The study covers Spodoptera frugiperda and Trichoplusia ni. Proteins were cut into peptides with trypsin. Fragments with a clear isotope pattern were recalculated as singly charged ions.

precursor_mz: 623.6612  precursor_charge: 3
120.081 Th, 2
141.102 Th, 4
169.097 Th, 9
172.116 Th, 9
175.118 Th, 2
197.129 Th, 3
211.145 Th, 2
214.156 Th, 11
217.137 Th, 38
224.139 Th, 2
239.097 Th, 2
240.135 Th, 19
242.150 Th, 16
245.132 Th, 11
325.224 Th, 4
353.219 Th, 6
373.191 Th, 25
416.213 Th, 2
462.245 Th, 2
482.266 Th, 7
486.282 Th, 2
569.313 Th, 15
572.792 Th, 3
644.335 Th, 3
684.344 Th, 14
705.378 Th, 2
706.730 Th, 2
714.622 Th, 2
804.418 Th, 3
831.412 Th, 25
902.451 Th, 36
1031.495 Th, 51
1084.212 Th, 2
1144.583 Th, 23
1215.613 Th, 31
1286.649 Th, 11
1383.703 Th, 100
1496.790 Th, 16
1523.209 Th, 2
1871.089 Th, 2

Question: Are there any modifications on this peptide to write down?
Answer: Nope.

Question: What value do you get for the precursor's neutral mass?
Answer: 1867.962 Da, calculated as (m/z − 1.00728) × 3.

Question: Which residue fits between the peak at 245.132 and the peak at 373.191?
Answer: The two peaks differ by 128.059; this matches glutamine (Q), residue mass 128.059.

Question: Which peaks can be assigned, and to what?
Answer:
175.118: y1
569.313: y5
684.344: y6
831.412: y7
416.213: y7++
902.451: y8
1031.495: y9
1144.583: y10
572.792: y10++
1215.613: y11
1286.649: y12
1383.703: y13
1496.790: y14
245.132: b2
373.191: b3
804.418: y15-NH3++
217.137: a2
141.102: internal PA-CO
169.097: internal PA
211.145: internal LP
214.156: internal LQ-CO
240.135: internal PAA
242.150: internal LQ
353.219: internal LPAA
120.081: Imm-F

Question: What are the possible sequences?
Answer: MLQLPAALEAFDSHGLR (0.99)

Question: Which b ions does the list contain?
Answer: b2 and b3.

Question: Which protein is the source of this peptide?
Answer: Protein detached (LOC118277991, A0A9R0E073, Spodoptera frugiperda), residues 3440 to 3456 (other genes whose proteins hold it: 2).

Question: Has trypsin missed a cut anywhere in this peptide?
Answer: None present.